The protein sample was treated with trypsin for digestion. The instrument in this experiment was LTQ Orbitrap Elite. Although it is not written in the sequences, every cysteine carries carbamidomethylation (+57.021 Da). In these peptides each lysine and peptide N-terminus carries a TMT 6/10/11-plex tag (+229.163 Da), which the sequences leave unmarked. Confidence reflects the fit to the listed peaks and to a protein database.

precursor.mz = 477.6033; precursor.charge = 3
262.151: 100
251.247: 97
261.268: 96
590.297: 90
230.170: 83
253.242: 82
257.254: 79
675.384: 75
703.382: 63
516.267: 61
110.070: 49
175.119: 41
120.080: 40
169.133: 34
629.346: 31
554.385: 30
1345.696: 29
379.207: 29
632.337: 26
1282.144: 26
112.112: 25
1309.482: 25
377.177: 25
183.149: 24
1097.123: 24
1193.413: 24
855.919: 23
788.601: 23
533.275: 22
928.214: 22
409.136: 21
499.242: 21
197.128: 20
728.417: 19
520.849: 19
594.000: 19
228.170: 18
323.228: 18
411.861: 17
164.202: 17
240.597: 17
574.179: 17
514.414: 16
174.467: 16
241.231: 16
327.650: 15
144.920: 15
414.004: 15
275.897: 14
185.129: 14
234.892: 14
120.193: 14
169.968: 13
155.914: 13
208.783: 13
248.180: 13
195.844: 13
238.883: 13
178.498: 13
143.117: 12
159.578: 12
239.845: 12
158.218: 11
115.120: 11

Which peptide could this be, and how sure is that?
STDGLVIHFGR 99%

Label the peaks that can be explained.
y1 (175.119); y3 (379.207); y4 (516.267); y5 (629.346); y6 (728.417); b3 (533.275); b4 (590.297); b5 (703.382); y4-NH3 (499.242); a5 (675.384); immonium H (110.070); immonium F (120.080); whole tag (230.170)